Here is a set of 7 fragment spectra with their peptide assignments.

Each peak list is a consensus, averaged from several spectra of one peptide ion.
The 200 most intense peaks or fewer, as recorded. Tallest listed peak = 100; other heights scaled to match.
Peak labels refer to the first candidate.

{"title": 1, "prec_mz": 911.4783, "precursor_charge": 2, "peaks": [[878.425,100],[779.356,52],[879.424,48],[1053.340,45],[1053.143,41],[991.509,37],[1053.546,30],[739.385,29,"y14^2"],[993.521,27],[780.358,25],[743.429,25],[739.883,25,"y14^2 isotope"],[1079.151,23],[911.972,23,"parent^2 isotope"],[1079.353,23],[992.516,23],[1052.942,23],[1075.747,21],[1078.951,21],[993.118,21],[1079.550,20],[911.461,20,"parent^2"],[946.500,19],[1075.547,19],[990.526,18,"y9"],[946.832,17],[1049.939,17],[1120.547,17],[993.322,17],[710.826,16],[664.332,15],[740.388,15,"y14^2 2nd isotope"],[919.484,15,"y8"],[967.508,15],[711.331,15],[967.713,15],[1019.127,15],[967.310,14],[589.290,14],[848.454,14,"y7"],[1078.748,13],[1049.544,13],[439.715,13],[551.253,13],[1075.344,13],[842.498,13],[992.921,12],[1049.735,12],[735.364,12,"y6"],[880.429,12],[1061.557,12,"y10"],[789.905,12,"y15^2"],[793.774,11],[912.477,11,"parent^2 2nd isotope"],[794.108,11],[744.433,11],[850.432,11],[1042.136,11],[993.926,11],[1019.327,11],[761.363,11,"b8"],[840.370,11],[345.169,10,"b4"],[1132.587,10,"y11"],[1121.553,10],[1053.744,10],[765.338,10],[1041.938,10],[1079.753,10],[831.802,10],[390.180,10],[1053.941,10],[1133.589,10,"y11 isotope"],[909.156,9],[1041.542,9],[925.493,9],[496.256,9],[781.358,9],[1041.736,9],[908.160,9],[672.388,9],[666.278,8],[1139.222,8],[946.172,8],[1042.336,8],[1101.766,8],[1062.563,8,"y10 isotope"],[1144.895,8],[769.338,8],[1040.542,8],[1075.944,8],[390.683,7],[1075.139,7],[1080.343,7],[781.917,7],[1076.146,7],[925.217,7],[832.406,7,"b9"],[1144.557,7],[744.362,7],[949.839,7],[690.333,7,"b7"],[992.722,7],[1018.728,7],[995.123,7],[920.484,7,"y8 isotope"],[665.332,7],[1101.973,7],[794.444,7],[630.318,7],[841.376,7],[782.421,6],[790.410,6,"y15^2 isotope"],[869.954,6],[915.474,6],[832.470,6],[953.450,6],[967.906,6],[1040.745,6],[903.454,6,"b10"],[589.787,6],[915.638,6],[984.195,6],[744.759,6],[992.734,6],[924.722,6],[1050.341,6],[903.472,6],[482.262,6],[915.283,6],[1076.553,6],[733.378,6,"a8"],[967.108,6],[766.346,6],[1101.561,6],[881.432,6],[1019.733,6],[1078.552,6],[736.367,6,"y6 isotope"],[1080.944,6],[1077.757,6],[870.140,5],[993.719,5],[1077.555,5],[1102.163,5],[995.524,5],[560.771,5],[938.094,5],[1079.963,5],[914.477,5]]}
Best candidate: GSVTPTFAAAALFIDNAR
Assignment confidence: good, 90%
Modified residues: none; Elemental formula: C82H128N22O25

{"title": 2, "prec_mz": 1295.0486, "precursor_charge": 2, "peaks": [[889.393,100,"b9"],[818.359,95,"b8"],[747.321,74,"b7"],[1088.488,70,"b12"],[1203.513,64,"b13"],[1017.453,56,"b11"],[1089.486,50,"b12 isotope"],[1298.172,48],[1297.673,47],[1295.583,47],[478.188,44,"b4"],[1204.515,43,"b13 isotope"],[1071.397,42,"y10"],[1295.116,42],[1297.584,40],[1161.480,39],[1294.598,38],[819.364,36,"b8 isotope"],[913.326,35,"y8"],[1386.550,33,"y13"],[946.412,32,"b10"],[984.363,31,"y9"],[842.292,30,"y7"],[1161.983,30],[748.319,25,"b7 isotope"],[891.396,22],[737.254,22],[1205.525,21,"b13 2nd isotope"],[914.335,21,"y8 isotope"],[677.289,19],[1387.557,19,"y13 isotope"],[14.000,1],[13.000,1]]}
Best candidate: FSDQPTAAAGAADPFASAADDDDLYS
Assignment confidence: good, 90%
Modified residues: none; Elemental formula: C111H157N27O45

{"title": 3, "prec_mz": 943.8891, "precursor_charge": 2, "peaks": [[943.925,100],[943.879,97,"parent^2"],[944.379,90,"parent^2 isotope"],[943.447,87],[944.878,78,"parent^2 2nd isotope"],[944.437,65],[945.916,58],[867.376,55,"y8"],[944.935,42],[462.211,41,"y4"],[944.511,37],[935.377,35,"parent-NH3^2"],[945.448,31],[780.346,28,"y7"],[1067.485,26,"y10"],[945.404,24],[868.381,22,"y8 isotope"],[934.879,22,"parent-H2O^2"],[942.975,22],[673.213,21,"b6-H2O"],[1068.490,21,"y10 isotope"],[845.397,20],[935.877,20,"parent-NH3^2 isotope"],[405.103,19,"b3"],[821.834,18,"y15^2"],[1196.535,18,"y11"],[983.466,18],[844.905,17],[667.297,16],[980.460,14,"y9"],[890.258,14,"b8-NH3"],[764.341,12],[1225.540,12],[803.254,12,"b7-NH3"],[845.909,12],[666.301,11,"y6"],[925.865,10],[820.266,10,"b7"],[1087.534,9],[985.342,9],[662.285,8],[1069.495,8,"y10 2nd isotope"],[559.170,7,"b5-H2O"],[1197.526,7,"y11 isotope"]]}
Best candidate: EDC[Carbamidomethyl]TANESLSNGFAEDK
Assignment confidence: firm, 99%
Modified residues: carbamidomethylation on C3; Elemental formula: C75H115N21O34S

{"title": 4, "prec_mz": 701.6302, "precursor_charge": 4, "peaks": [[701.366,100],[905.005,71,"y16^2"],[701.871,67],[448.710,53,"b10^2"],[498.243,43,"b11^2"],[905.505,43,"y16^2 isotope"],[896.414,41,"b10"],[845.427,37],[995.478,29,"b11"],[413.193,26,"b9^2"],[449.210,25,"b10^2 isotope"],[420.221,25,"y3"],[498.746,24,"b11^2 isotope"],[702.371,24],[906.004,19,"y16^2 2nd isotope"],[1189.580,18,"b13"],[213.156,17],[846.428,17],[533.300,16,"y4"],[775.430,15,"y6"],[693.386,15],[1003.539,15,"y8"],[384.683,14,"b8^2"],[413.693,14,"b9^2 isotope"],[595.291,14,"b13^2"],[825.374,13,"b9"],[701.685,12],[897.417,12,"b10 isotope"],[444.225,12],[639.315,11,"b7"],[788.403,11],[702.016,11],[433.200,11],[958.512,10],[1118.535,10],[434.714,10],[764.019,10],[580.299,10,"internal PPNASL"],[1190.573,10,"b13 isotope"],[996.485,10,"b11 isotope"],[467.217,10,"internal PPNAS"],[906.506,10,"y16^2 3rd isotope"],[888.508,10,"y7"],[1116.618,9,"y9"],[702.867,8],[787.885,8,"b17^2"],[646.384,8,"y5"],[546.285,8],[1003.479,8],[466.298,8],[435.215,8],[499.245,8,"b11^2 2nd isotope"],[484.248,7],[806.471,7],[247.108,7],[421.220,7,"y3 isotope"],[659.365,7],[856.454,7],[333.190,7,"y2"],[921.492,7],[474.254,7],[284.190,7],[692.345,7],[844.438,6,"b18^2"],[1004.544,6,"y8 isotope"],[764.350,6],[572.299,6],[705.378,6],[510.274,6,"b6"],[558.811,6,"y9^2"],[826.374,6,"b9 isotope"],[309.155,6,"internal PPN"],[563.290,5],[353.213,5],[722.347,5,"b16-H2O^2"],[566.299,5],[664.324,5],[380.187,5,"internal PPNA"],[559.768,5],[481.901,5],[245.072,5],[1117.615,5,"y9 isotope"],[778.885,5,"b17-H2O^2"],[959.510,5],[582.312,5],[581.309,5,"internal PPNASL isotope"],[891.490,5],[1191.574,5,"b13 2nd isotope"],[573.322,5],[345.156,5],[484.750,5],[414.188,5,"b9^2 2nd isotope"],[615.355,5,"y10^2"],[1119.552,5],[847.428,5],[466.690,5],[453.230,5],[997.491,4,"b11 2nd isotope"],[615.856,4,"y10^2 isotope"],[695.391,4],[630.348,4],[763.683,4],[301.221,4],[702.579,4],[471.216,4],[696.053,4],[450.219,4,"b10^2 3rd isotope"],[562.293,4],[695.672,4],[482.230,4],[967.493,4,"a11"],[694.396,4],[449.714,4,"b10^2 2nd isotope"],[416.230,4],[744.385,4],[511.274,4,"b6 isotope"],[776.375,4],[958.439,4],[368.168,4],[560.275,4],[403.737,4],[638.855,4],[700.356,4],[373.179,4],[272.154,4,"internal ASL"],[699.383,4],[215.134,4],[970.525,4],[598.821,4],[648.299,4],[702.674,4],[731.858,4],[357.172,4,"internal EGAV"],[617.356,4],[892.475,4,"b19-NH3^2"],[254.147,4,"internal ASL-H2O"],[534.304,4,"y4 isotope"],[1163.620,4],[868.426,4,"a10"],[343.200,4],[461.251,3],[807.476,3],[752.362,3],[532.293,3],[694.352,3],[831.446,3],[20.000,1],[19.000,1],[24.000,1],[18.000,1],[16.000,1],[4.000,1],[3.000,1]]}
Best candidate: GRPAAGEEGAVPPNASLLIDLELISWK
Assignment confidence: firm, 99%
Modified residues: none; Elemental formula: C126H203N33O39

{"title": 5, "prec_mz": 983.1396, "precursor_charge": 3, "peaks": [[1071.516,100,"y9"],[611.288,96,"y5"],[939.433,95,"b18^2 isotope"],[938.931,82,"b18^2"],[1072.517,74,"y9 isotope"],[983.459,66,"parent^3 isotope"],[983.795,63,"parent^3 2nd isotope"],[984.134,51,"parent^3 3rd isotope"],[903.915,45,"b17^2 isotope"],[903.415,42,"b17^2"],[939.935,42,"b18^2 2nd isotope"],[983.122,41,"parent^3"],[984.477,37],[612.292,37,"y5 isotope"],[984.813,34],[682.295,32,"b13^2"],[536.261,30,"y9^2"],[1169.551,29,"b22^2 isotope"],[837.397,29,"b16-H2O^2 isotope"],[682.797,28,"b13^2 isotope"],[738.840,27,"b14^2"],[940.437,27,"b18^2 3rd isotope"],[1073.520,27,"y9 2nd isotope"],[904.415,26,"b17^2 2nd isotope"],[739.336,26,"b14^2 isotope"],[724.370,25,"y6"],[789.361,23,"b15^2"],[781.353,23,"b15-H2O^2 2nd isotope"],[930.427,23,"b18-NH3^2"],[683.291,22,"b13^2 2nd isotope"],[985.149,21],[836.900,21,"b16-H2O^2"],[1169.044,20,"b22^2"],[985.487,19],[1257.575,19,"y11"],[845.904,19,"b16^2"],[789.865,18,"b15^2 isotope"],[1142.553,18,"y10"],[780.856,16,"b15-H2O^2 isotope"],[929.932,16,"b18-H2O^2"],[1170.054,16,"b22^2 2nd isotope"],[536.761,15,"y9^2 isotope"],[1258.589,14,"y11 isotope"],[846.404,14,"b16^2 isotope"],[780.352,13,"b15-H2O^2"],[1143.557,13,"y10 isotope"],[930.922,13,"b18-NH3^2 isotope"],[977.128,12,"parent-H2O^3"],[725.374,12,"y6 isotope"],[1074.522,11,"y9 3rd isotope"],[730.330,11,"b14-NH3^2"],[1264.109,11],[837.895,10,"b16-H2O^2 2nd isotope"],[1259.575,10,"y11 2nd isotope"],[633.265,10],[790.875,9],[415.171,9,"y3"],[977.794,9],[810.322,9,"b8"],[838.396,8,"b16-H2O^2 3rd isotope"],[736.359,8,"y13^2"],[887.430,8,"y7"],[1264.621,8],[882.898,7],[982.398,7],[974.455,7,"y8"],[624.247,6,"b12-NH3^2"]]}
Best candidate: GHENATAENGPWVITLDAPSYIPVMQH
Assignment confidence: good, 90%
Modified residues: none; Elemental formula: C131H195N35O41S

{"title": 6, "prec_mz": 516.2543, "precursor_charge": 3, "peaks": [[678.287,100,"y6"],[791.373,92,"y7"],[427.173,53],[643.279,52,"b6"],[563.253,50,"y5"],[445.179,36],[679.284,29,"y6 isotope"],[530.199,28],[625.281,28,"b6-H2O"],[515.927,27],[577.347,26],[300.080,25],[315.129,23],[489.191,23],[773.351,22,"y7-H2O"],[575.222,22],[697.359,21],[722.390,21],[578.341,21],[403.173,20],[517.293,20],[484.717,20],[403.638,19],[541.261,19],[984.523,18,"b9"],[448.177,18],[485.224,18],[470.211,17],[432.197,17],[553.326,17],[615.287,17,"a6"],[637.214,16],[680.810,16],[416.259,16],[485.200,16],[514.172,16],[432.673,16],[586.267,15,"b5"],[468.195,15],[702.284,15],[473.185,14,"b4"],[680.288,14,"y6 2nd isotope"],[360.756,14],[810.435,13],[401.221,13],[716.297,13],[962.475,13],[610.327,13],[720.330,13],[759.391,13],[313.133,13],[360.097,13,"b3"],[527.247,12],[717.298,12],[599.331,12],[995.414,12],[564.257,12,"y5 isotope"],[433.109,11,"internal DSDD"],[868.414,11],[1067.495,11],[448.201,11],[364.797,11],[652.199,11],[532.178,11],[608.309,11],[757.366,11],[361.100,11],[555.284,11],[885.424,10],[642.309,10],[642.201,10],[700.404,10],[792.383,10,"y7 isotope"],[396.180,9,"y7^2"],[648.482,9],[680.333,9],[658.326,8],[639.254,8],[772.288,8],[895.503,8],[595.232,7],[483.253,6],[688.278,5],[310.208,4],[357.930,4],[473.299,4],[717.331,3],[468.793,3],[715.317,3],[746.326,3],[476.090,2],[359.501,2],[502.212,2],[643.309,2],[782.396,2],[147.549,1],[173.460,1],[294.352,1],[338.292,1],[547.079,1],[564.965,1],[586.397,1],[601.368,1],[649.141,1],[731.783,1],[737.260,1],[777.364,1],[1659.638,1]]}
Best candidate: EDDIIGILDSDDVK
Assignment confidence: firm, 98%
Modified residues: none; Elemental formula: C65H107N15O28

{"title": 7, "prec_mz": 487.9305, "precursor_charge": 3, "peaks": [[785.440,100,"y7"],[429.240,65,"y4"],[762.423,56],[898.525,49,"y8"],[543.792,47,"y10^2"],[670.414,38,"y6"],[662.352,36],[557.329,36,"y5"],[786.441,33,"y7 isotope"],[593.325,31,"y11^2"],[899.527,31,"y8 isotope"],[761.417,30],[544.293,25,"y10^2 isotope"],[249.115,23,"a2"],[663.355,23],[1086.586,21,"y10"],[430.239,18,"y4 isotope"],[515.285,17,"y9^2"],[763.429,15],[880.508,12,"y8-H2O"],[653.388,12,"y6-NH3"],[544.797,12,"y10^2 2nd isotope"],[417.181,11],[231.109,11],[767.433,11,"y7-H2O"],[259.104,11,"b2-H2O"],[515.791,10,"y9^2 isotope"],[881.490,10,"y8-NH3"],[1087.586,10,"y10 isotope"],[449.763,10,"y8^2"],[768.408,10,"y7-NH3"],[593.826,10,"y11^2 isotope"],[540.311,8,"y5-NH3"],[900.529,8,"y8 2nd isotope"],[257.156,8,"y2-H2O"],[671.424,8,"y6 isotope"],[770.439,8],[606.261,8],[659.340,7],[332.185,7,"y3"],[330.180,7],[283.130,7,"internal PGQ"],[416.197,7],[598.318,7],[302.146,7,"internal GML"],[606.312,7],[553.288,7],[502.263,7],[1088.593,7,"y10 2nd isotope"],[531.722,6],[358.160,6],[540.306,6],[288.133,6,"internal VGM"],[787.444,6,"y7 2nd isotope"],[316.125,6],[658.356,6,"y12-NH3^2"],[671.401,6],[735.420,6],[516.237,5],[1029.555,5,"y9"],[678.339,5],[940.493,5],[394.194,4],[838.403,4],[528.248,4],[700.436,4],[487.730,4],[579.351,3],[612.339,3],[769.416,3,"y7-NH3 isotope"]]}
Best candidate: EFVGMLDLKPGQK
Assignment confidence: firm, 99%
Modified residues: none; Elemental formula: C66H108N16O19S

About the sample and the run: The specimen is from Zea mays. Peptide fragmentation: CID.